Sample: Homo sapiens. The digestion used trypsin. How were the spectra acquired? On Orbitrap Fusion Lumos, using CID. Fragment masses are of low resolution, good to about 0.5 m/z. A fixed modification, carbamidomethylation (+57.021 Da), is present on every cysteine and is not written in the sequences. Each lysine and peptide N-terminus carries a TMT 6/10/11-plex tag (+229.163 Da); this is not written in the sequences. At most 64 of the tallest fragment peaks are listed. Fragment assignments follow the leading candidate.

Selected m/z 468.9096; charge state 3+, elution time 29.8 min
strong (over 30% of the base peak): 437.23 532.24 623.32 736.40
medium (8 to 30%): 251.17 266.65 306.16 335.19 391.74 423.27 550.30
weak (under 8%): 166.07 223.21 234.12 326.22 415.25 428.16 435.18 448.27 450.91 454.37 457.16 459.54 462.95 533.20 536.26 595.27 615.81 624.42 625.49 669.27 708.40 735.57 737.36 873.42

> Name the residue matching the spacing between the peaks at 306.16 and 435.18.
The observed gap, 129.02, agrees with the residue mass of glutamate (E), 129.04.

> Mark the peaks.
{"532.24": "y(4)", "736.40": "b(4)", "623.32": "b(3)", "437.23": "b(5)²⁺", "391.74": "y(6)²⁺", "306.16": "y(2)", "550.30": "b(7)²⁺", "335.19": "y(5)²⁺", "266.65": "y(4)²⁺", "533.20": "y(4) isotope", "624.42": "b(3) isotope", "669.27": "y(5)", "873.42": "b(5)", "737.36": "b(4) isotope", "462.95": "p-H2O³⁺", "435.18": "y(3)", "615.81": "b(8)²⁺"}

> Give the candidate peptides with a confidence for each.
YTEIHPEMR
Estimated confidence: firm
Alternatives: n/a

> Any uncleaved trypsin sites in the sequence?
No site was missed.

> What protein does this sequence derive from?
ADP-ribosyl cyclase/cyclic ADP-ribose hydrolase 1 (CD38, P28907), residues 70 to 78.

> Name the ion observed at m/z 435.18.
m/z 435.18 represents y(3), namely the last 3 residues (EMR), charge 1+.

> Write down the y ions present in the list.
y2, y3, y4, y5 and y6.